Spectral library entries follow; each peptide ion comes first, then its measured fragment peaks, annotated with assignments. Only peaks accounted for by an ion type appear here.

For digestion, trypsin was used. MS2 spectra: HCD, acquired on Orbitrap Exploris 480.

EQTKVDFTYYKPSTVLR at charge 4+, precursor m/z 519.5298
102.055 / 91 [a1]
120.081 / 486 [immonium F]
136.076 / 375 [immonium Y]
175.120 / 104 [y1]
185.093 / 34 [internal PS]
215.104 / 33 [internal VD]
230.153 / 52 [internal TK]
237.124 / 98 [internal TY-28]
240.100 / 104 [b2-18]
265.119 / 59 [internal TY]
288.206 / 56 [y2]
292.167 / 148 [internal YK]
299.140 / 75 [internal YY-28]
327.137 / 34 [internal YY]
336.708 / 96 [y6^2+]
343.202 / 39 [internal KVD]
387.275 / 52 [y3]
392.246 / 34 [y7-17^2+]
400.755 / 120 [y7^2+]
444.249 / 30 [internal TKVD]
482.289 / 92 [y8^2+]
488.323 / 52 [y4]
556.282 / 30 [internal TYYK]
563.820 / 223 [y9^2+]
568.309 / 52 [b5-18]
575.355 / 78 [y5]
614.346 / 203 [y10^2+]
672.407 / 999 [y6]
683.339 / 240 [b6-18]
687.879 / 61 [y11^2+]
745.390 / 54 [y12^2+]
786.419 / 28 [y13-17^2+]
794.927 / 62 [y13^2+]
800.506 / 141 [y7]
830.412 / 54 [b7-18]
963.570 / 99 [y8]
Confidence: very strong